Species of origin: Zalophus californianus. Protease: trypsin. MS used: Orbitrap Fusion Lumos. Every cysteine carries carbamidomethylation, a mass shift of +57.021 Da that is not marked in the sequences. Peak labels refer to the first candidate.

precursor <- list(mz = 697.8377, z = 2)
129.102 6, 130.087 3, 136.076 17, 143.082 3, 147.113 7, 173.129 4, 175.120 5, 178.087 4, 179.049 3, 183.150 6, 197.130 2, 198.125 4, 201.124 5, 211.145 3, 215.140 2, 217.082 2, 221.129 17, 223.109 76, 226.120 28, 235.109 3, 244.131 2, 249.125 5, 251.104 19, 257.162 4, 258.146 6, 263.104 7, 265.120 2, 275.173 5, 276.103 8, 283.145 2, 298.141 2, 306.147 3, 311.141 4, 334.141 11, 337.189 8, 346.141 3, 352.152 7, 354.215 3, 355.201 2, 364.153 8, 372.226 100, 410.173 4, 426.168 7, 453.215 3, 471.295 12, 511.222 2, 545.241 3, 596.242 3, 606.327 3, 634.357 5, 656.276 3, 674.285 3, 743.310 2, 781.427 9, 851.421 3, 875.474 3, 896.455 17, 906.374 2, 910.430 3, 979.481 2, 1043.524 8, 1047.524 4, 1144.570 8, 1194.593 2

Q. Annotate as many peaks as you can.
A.
* 129.10 = y1-H2O
* 130.09 = y1-NH3
* 136.08 = imm(Y)
* 147.11 = y1
* 197.13 = internal VP
* 198.13 = internal PQ-CO
* 221.13 = internal TF-CO
* 223.11 = a2
* 226.12 = internal PQ
* 235.11 = internal FD-CO
* 249.13 = internal TF
* 251.10 = b2
* 257.16 = y2-H2O
* 258.15 = y2-NH3
* 263.10 = internal FD
* 265.12 = internal YT
* 275.17 = y2
* 283.15 = internal FY-CO
* 311.14 = internal FY
* 334.14 = b3-H2O
* 346.14 = internal TFD-H2O
* 352.15 = b3
* 354.22 = y3-H2O
* 355.20 = y3-NH3
* 364.15 = internal TFD
* 372.23 = y3
* 410.17 = internal FDF
* 426.17 = internal DFY
* 471.30 = y4
* 511.22 = internal TFDF
* 596.24 = b5-H2O
* 634.36 = y5
* 743.31 = b6-H2O
* 781.43 = y6
* 896.46 = y7
* 906.37 = b7-H2O
* 1043.52 = y8
* 1144.57 = y9

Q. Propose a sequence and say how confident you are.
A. SYTFDFYVPQK
P(correct): 0.99

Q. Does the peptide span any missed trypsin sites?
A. No missed cleavages.

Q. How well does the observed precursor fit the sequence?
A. That is an error of +3.9 ppm, since the calculated m/z is 697.8350.